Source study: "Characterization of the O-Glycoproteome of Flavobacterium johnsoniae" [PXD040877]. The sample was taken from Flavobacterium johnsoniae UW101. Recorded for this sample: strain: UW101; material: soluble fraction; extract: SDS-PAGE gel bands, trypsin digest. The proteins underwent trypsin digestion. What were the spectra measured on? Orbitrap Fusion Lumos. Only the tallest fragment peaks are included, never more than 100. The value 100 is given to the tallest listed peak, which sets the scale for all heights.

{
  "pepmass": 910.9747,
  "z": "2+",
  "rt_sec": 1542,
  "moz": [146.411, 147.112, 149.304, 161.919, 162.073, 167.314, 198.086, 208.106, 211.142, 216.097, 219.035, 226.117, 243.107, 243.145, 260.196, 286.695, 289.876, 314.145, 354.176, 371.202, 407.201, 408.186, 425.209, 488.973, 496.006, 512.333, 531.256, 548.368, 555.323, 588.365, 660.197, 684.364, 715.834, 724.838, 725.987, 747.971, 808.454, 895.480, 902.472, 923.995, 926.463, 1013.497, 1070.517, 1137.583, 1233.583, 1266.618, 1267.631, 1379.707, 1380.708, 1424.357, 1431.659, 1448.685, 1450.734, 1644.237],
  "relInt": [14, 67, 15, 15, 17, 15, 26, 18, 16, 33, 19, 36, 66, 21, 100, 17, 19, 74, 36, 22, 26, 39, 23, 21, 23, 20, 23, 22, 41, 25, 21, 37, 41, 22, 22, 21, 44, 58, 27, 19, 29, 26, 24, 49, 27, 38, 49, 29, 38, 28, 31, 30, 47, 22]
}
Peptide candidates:
1. KNQALENQSGYNTIIK: almost certain
Mods: none
Theoretical neutral mass: 1819.9428 Da
Precursor error: -4.4 ppm
Backbone bonds with an ion: 12 of 15
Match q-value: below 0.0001
Neutral mass: 1819.935 Da
Annotation: 147.112 [y1] | 198.086 [QS-H2O internal] | 216.097 [QS internal] | 226.117 [b2-NH3] | 243.107 [NQ internal] | 243.145 [b2] | 260.196 [y2] | 314.145 [NQA internal] | 354.176 [b3-NH3] | 371.202 [b3] | 425.209 [b4-NH3] | 555.323 [b5] | 588.365 [y5] | 684.364 [b6] | 715.834 [b13-H2O^2] | 724.838 [b13^2] | 808.454 [y7] | 895.480 [y8] | 926.463 [b8] | 1013.497 [b9] | 1070.517 [b10] | 1137.583 [y10] | 1233.583 [b11] | 1266.618 [y11] | 1267.631 [y11 isotope] | 1379.707 [y12] | 1380.708 [y12 isotope] | 1431.659 [b13-NH3] | 1448.685 [b13] | 1450.734 [y13]